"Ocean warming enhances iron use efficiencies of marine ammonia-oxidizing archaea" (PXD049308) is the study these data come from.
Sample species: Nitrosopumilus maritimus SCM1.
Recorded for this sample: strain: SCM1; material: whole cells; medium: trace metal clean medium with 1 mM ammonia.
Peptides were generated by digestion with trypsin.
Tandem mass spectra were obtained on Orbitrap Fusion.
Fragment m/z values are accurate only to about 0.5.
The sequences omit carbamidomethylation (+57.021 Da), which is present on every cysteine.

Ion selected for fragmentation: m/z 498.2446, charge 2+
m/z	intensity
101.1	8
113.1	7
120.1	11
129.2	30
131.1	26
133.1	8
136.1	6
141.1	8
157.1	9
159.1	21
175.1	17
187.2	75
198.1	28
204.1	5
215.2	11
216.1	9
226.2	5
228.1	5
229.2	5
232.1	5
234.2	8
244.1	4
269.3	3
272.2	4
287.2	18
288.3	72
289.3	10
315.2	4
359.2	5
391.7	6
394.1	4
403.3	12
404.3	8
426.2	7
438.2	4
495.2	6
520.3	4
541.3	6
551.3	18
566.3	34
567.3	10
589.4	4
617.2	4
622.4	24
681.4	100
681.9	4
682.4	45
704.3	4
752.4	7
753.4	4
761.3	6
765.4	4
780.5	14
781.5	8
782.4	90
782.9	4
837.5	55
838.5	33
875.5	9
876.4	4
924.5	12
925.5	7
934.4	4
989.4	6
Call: ASGVDYDLR (almost certain)
Molecular formula: C42H66N12O16; Share of listed intensity explained: 51%; Cleavages seen: 8 of 8; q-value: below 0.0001; Species: Nitrosopumilus maritimus; Residues the ladder does not order: none
Ion assignments:
- 175.1: y1+
- 288.3: y2+
- 403.3: y3+
- 566.3: y4+
- 681.4: y5+
- 780.5: y6+
- 837.5: y7+
- 924.5: y8+
- 159.1: b2+
- 216.1: b3+
- 315.2: b4+
- 157.1: y1-H2O+
- 141.1: b2-H2O+
- 198.1: b3-H2O+
- 131.1: a2+
- 287.2: a4+
- 136.1: immonium Y
- 567.3: y4+ 13C
- 781.5: y6+ 13C
- 838.5: y7+ 13C
- 925.5: y8+ 13C